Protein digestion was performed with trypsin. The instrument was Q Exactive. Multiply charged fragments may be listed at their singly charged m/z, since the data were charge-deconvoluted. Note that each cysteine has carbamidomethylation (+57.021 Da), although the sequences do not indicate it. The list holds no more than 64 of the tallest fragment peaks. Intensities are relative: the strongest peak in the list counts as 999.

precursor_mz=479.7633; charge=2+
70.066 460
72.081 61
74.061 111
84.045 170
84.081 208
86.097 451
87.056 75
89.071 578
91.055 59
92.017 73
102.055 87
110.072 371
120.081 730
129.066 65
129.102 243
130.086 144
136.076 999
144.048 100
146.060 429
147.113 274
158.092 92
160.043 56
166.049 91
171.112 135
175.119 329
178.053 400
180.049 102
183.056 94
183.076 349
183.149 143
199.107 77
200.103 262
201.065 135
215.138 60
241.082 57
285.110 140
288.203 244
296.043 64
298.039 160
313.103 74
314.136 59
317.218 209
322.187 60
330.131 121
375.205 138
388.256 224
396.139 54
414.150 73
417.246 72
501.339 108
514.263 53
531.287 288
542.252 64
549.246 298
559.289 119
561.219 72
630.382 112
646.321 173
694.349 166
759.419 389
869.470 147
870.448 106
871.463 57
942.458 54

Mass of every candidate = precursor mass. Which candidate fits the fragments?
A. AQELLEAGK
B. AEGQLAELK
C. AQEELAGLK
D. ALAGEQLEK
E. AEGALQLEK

Best fit: C
Count of matched b and y ions: 4 for A, 1 for B, 7 for C, 1 for D and 2 for E.

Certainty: 0.99
Ions assigned:
147.113 y1
317.218 y3
388.256 y4
501.339 y5
630.382 y6
759.419 y7
200.103 b2
129.102 y1-H2O
130.086 y1-NH3
869.470 y8-H2O
870.448 y8-NH3
183.076 b2-NH3
84.045 immonium E-H2O
84.081 immonium K-NH3
86.097 immonium L/I
102.055 immonium E